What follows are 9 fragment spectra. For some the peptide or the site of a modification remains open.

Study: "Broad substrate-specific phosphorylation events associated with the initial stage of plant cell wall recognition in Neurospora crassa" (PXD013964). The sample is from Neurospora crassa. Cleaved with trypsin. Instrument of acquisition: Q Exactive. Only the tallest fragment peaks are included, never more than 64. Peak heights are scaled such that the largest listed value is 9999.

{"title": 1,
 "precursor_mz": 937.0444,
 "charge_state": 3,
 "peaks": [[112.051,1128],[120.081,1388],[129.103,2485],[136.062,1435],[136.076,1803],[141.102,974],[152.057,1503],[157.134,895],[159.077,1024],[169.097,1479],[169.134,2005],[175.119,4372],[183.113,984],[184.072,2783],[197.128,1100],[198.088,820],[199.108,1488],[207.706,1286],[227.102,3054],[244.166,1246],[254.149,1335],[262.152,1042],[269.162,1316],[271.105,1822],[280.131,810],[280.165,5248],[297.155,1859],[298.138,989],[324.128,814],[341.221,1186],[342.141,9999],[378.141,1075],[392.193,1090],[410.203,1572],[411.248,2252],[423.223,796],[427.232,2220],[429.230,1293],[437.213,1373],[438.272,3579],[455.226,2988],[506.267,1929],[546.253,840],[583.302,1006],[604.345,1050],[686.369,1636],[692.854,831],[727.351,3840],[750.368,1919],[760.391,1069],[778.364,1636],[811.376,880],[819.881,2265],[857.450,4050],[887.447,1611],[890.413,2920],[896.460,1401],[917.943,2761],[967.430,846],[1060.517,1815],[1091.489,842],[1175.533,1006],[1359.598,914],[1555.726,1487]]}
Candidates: {"ASNS[+79.9663]IPEPVT[+79.9663]PVS[+79.9663]DDGLYGSGDVHR": "very likely"}
Modifications: phosphorylation on S4, phosphorylation on T10 and phosphorylation on S13
Matched intensity: 32%
Assigned peaks:
- b4-H3PO4, 342.14
- y1, 175.12
- y7, 727.35
- b5-H3PO4, 455.23
- y8, 890.41
- y3, 411.25
- y10, 1060.52
- Imm-Y, 136.08
- y15-H3PO4, 1555.73
- int. S[+79.9663]IP, 378.14
- b2, 159.08
- y11, 1175.53
- y5, 583.30
- y13-H3PO4, 1359.60
- int. PEPV, 423.22

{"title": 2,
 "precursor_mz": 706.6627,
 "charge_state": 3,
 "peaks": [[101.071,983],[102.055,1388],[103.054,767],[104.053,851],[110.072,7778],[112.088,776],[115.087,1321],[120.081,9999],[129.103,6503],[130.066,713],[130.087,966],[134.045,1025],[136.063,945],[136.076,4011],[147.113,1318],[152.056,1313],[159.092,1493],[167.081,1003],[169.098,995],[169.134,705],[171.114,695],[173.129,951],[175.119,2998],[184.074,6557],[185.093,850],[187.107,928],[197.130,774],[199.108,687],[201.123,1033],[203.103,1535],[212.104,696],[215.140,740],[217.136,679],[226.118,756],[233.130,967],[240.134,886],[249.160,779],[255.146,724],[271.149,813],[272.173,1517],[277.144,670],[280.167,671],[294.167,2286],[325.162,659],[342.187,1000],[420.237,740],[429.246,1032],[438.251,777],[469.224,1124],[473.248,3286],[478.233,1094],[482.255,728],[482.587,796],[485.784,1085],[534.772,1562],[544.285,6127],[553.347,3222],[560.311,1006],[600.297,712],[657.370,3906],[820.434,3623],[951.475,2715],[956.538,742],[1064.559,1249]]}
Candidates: {"HRSKS[+79.9663]PS[+79.9663]LLMYLAGGRPS at M+1": "toss-up", "HRS[+79.9663]KS[+79.9663]PSLLMYLAGGRPS at M+1": "toss-up", "HRS[+79.9663]KSPS[+79.9663]LLMYLAGGRPS at M+1": "long shot"}
Assigned peaks (top candidate):
- Imm-H, 110.07
- y6, 544.29
- Imm-Y, 136.08
- y7, 657.37
- y8, 820.43
- y5, 473.25
- y9, 951.48
- b2, 294.17
- b9-H3PO4^2+, 534.77
- y2, 203.10
- y10, 1064.56
- b8-H3PO4^2+, 478.23
- int. AGGR, 342.19
- Imm-M, 104.05
- y2-H2O, 185.09
- Imm-R-NH3, 112.09
- b10-H3PO4^2+, 600.30
- b2-NH3, 277.14

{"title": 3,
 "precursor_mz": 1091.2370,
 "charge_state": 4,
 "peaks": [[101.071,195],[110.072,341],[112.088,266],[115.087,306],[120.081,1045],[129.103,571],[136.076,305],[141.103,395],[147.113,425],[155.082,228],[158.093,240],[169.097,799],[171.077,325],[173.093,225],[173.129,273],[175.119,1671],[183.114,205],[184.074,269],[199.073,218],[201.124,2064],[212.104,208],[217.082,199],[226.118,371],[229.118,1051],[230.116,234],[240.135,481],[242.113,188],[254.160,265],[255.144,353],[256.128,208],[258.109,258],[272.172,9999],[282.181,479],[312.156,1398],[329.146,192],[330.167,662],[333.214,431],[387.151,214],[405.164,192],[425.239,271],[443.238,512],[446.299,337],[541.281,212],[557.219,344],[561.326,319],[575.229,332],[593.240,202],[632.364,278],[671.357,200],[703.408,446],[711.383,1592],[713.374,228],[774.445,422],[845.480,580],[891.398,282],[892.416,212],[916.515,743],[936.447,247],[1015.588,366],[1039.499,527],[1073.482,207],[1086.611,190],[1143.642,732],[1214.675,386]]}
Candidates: {"LSVAYHQNGS[+79.9663]PSESATSSVMFTQSGPGPMHMLHDPLNDPR at M+2": "long shot"}
Assigned peaks:
- y2, 272.17
- b2, 201.12
- y1, 175.12
- y6, 711.38
- Imm-F, 120.08
- b10-H3PO4, 1039.50
- b3-H2O, 282.18
- y2-NH3, 255.14
- Imm-H, 110.07
- Imm-Y, 136.08
- a2, 173.13
- Imm-R-NH3, 112.09
- y2-H2O, 254.16
- y1-NH3, 158.09
- int. TQ, 230.12
- int. GP, 155.08
- int. AT, 173.09
- int. SE-H2O, 199.07
- y16^2+, 892.42
- int. GPG, 212.10
- b2-H2O, 183.11
- b6, 671.36
- int. SE, 217.08
- Imm-Q, 101.07
- int. SGP, 242.11

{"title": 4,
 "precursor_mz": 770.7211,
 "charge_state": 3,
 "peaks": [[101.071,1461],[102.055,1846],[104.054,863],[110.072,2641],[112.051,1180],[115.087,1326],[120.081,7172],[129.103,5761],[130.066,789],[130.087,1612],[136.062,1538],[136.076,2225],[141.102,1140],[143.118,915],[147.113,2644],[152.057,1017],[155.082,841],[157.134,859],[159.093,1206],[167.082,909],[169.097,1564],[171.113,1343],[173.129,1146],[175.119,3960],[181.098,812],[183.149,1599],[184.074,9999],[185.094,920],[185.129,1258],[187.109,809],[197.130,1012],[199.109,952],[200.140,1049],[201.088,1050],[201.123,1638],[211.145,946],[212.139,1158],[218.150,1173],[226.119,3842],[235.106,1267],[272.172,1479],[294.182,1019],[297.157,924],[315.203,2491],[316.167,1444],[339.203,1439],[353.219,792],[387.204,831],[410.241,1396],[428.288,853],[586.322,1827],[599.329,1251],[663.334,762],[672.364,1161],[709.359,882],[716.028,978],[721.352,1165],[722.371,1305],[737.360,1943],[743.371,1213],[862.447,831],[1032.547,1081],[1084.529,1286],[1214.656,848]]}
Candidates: {"FSVLAPQLASISDIS[+79.9663]NPSSPAK at M+1": "likely", "FSVLAPQLASIS[+79.9663]DISNPSSPAK at M+1": "long shot"}
Assigned peaks (top candidate):
- Imm-F, 120.08
- y1-H2O, 129.10
- y1, 147.11
- y3, 315.20
- y6, 586.32
- y2-NH3, 201.12
- y1-NH3, 130.09
- Imm-Q, 101.07
- b3-H2O, 316.17
- int. PQL, 339.20
- int. LAPQ, 410.24
- y11-H3PO4, 1084.53
- b2, 235.11
- y2, 218.15
- y21-H3PO4^2+, 1032.55
- y2-H2O, 200.14
- int. APQ, 297.16

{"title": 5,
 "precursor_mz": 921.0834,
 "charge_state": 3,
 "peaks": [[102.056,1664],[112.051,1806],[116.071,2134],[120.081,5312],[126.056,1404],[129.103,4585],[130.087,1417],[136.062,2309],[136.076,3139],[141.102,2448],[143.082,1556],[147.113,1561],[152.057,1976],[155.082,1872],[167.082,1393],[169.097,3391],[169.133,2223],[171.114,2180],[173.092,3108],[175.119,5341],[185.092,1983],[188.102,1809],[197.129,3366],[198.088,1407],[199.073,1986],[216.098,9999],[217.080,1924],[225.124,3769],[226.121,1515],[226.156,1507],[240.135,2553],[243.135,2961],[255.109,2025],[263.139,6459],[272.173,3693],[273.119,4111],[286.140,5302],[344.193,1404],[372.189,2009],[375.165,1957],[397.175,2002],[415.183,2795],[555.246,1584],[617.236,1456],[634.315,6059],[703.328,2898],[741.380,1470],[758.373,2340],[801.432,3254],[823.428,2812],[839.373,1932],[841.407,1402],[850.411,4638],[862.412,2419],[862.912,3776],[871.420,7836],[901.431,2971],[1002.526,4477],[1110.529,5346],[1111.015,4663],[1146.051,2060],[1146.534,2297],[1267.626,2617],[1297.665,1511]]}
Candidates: {"NTGVAPSSASQYSRDEAAS[+79.9663]PLSPTMR at M+1": "toss-up"}
Assigned peaks:
- b2, 216.10
- y21-H3PO4^2+, 1110.53
- y1, 175.12
- int. SPT, 286.14
- b3, 273.12
- y7, 801.43
- Imm-Y, 136.08
- y22-H3PO4^2+, 1146.05
- b3-H2O, 255.11
- b4, 372.19
- b2-NH3, 199.07
- a2, 188.10
- Imm-E, 102.06
- b2-H2O, 198.09
- a4, 344.19

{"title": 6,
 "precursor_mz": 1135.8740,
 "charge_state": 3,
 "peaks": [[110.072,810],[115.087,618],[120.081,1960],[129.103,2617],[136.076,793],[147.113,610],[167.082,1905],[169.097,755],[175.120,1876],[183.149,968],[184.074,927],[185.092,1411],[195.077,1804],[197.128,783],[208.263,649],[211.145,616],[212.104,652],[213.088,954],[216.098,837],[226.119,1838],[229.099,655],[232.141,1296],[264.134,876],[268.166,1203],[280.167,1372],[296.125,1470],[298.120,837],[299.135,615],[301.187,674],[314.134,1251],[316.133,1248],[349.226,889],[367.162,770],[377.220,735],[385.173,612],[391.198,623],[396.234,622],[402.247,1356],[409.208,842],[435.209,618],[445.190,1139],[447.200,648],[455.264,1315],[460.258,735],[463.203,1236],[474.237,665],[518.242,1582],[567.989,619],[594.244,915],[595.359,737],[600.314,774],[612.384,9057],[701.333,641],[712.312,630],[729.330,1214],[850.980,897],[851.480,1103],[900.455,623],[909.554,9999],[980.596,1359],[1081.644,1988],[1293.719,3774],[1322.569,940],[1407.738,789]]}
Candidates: {"PMSFMPQGGGGFGAPS[+79.9663]PITTNPDTAPSIPIGLGR": "likely", "PMSFMPQGGGGFGAPSPIT[+79.9663]TNPDTAPSIPIGLGR": "long shot", "PMSFMPQGGGGFGAPSPITT[+79.9663]NPDTAPSIPIGLGR": "long shot"}
Assigned peaks (top candidate):
- y9, 909.55
- y6, 612.38
- y13, 1293.72
- y11, 1081.64
- Imm-F, 120.08
- int. PS-H2O, 167.08
- y1, 175.12
- int. PQ, 226.12
- int. PDT-H2O, 296.13
- int. PS, 185.09
- y10, 980.60
- y4, 402.25
- y2, 232.14
- int. PDT, 314.13
- b3, 316.13
- b4, 463.20
- int. PIG, 268.17
- b4-H2O, 445.19
- int. PI-CO, 183.15
- int. PD, 213.09
- b14, 1322.57
- b5, 594.24
- int. TN, 216.10
- b3-H2O, 298.12
- int. AP, 169.10
- y6-NH3, 595.36
- b2, 229.10
- int. NP, 212.10
- a4, 435.21
- int. PI, 211.15
- int. PDTA, 385.17

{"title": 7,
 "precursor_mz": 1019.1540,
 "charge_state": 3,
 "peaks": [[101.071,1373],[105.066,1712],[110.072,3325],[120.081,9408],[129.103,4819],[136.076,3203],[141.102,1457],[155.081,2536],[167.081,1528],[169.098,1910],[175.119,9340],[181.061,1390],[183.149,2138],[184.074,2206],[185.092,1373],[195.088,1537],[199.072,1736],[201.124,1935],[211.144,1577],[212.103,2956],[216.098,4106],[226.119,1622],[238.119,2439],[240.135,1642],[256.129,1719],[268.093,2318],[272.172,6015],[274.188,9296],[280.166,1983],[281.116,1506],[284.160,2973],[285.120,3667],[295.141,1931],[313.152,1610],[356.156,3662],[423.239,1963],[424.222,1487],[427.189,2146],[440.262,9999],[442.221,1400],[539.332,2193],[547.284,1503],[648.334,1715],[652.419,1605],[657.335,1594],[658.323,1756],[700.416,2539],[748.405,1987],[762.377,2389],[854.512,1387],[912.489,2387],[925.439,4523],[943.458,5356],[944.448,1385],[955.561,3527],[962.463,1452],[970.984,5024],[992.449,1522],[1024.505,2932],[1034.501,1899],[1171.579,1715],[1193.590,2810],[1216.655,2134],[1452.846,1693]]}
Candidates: {"SQS[+79.9663]AATTYSGPRFS[+79.9663]PITSVTTTLVPPAR at M+2": "long shot", "SQSAATTYS[+79.9663]GPRFS[+79.9663]PITSVTTTLVPPAR at M+2": "long shot", "SQS[+79.9663]AATTYS[+79.9663]GPRFSPITSVTTTLVPPAR at M+2": "long shot", "SQSAATT[+79.9663]YSGPRFS[+79.9663]PITSVTTTLVPPAR at M+2": "long shot"}
Assigned peaks (top candidate):
- y4, 440.26
- Imm-F, 120.08
- y1, 175.12
- b2, 216.10
- b3-H3PO4, 285.12
- b4-H3PO4, 356.16
- y9, 955.56
- Imm-Y, 136.08
- y5, 539.33
- y4-NH3, 423.24
- b2-NH3, 199.07
- y14, 1452.85
- y6, 652.42
- y8, 854.51
- Imm-Q, 101.07

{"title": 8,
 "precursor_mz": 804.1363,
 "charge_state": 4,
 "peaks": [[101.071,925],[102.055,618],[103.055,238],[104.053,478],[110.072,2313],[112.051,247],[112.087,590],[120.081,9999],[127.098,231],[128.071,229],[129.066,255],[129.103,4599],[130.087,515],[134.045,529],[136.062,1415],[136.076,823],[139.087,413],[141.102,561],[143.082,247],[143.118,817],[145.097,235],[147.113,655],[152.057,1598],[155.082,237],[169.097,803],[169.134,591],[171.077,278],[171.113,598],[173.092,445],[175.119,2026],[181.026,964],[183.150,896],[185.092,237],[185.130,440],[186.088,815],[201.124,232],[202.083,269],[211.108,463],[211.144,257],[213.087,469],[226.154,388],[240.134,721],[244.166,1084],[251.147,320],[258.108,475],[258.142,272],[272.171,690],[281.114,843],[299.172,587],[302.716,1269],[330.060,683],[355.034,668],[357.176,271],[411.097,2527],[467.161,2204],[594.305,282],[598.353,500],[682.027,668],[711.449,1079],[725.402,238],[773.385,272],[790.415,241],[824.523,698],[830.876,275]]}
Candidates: {"KLGLDAILGQSSTAVSNTDGKTS[+79.9663]PVGSHS[+79.9663]PK at M+1": "long shot", "KLGLDAILGQSSTAVSNTDGKTS[+79.9663]PVGS[+79.9663]HSPK at M+1": "long shot", "KLGLDAILGQSSTAVS[+79.9663]NTDGKTSPVGSHS[+79.9663]PK at M+1": "long shot", "KLGLDAILGQSSTAVSNTDGKT[+79.9663]SPVGSHS[+79.9663]PK at M+1": "long shot"}
Assigned peaks (top candidate):
- y1-H2O, 129.10
- Imm-H, 110.07
- y2, 244.17
- b7, 711.45
- Imm-Q, 101.07
- b8, 824.52
- y1, 147.11
- b3-H2O^2+, 141.10
- y1-NH3, 130.09
- b6, 598.35
- y2-H2O, 226.15
- y6-H3PO4, 594.31
- y16-H3PO4^2+, 830.88
- y8-H3PO4, 790.42

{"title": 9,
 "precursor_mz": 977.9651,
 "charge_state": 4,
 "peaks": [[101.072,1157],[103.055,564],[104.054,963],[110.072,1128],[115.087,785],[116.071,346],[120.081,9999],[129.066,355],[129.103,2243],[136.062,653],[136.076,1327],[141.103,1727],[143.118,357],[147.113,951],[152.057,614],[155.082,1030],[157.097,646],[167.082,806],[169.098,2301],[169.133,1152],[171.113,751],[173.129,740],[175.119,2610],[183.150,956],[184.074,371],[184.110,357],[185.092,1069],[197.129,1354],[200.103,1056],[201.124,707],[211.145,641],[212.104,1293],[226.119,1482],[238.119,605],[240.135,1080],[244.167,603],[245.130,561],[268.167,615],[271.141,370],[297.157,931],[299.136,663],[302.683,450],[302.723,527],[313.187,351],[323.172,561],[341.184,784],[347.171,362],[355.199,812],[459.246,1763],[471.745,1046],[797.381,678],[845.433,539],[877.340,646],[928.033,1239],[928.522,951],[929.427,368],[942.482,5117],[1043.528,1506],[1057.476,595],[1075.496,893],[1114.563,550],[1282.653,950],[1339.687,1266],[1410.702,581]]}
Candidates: {"TGLT[+79.9663]PGGSGSMFPAPSPN[+0.9840]STLFAQLAGPAATPGTIDFHR at M+1": "toss-up", "TGLT[+79.9663]PGGSGSMFPAPSPNSTLFAQLAGPAATPGTIDFHR at M+2": "long shot", "TGLT[+79.9663]PGGSGSMFPAPSPNSTLFAQ[+0.9840]LAGPAATPGTIDFHR at M+1": "long shot"}
Assigned peaks (top candidate):
- Imm-F, 120.08
- y8, 942.48
- y1, 175.12
- int. PA, 169.10
- y3, 459.25
- int. PA-CO, 141.10
- y9, 1043.53
- int. AGP, 226.12
- int. PGG, 212.10
- y13, 1339.69
- Imm-Q, 101.07
- Imm-H, 110.07
- int. PAA, 240.14
- int. PS, 185.09
- int. AQ, 200.10
- y8^2+, 471.75
- int. PG, 155.08
- Imm-M, 104.05
- y12, 1282.65
- int. AGPA, 297.16
- b12-H3PO4, 1075.50
- b4-H3PO4, 355.20
- int. PS-H2O, 167.08
- int. PAAT, 341.18
- int. GL, 171.11
- b10-H3PO4, 797.38
- int. PGGS, 299.14
- int. PS-CO, 157.10
- b10-H2O, 877.34
- a3, 244.17
- y14, 1410.70
- int. FP, 245.13
- y10, 1114.56
- y7, 845.43
- int. FAQ, 347.17
- int. GL-CO, 143.12
- int. AG, 129.07
- int. AQL, 313.19